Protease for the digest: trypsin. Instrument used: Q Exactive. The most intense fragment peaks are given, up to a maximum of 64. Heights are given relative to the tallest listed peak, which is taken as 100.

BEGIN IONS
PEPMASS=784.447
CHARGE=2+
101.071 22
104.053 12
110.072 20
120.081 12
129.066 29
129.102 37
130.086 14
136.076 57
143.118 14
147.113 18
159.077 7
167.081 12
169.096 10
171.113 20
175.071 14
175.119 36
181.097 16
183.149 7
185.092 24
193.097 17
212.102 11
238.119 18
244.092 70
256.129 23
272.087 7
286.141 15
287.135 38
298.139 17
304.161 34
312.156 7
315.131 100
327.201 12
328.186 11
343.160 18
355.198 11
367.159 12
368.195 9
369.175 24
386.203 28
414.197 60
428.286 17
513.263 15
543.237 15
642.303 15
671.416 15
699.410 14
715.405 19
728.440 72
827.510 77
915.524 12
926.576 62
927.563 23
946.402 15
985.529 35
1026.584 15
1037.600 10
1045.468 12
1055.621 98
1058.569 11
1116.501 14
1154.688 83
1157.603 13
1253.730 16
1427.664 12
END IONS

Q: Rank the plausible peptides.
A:
#1 GADAVVEVVGSRPALK - very high

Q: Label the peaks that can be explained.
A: 101.071 [a2] | 129.066 [b2] | 129.102 [y1-H2O] | 130.086 [y1-NH3] | 143.118 [AV-CO internal] | 147.113 [y1] | 169.096 [PA internal] | 171.113 [AV internal] | 244.092 [b3] | 286.141 [DAV internal] | 287.135 [a4] | 315.131 [b4] | 328.186 [VVE internal] | 386.203 [a5] | 414.197 [b5] | 428.286 [y4] | 513.263 [b6] | 642.303 [b7] | 671.416 [y6] | 728.440 [y7] | 827.510 [y8] | 926.576 [y9] | 1037.600 [y10-H2O] | 1055.621 [y10] | 1154.688 [y11]